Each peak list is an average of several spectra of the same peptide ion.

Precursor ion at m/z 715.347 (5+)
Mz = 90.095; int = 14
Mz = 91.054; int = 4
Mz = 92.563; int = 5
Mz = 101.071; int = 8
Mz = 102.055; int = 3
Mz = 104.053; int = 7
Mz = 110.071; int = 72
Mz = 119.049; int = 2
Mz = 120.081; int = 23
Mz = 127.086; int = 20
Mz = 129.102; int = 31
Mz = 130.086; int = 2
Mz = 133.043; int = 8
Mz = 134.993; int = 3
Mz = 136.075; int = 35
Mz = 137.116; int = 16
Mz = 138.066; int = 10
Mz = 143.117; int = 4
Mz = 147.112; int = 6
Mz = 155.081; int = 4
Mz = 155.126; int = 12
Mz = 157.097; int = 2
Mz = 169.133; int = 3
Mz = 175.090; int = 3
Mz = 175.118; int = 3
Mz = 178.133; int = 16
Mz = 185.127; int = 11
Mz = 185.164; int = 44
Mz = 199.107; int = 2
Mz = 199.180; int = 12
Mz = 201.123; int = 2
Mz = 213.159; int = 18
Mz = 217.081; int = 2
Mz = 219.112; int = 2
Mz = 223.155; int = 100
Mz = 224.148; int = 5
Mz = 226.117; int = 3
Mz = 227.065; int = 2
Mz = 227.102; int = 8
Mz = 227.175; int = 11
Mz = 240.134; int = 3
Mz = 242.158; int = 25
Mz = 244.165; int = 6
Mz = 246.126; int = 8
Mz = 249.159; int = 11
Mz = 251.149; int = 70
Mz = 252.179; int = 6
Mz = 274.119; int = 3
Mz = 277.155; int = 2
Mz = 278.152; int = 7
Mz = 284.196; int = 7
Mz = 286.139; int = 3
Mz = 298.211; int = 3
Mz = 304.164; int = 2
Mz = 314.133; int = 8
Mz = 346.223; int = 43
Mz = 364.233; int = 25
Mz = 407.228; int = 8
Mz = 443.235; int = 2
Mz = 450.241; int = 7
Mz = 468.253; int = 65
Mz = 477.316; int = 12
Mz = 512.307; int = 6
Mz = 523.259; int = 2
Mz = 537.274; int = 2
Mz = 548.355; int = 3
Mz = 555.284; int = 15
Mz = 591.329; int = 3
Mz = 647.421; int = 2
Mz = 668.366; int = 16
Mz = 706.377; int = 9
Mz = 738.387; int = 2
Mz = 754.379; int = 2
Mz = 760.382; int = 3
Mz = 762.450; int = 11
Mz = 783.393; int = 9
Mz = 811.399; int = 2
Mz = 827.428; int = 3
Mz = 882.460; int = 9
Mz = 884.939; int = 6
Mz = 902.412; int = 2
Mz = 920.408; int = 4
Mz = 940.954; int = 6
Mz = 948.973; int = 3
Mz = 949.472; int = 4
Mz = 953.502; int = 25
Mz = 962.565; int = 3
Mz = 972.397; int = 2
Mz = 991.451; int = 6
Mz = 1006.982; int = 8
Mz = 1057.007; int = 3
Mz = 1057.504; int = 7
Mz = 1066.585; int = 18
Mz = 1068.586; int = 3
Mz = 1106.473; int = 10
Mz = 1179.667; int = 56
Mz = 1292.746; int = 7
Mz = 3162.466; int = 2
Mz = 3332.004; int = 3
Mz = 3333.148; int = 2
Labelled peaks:
ion	m/z
y1 +K	147.112
y2 +M	278.152
y5 +GQK	591.329
y12++	706.377
y14++ +NQ	827.428
y15++ +D	884.939
y16++ +Q	948.973
y18++ +TD	1057.007
b2 +LV	213.159
b3 +A	284.196
y1-H2O	129.102
y1-NH3	130.086
a2	185.164
imm(Q)	101.071
imm(M)	104.053
imm(H)	110.071
imm(F)	120.081
imm(C(cam))	133.043
imm(Y)	136.075
y16++ 13C	949.472
y18++ 13C	1057.504
Best candidate: LVAMGGIGHTSC[Carbamidomethyl]LYTDQDNQPARVSYFGQKMK, probability 90%
Formula: C154H242N44O48S3 | Calculated mass: 3571.7010 Da | Explained intensity: 27% | Backbone bonds with an ion: 10 of 31

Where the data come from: The specimen is from Escherichia coli. Fragmentation = HCD.